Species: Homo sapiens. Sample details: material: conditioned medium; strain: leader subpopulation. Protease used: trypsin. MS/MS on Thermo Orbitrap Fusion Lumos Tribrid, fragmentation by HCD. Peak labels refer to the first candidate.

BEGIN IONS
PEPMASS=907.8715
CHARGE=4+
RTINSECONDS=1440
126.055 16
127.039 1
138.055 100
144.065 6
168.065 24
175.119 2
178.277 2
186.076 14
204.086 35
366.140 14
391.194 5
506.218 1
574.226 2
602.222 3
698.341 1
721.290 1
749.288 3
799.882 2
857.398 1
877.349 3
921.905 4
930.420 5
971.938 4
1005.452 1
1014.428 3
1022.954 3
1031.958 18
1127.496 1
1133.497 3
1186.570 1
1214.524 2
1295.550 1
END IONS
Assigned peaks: oxonium HexNAc fragment (138.055), oxonium HexNAc fragment (144.065), oxonium HexNAc-2H2O (168.065), y(1) (175.119), oxonium HexNAc-H2O (186.076), oxonium HexNAc (204.086), oxonium HexHexNAc (366.140), y(3) (391.194), y(4) (506.218), a(5) (574.226), b(5) (602.222), y(11)^2 (698.341), a(6) (721.290), b(6) (749.288), b(7) (877.349), Y0^2 (930.420), Y1^2 (1031.958), b(9) (1127.496), Y2^2 (1133.497), Y3^2 (1214.524), Y4^2 (1295.550)
Interpretation: SFDDHFQHLLNDSER carrying about 1769 Da of N-glycan of unsettled composition - 0.90
Measured neutral mass: 3627.457 Da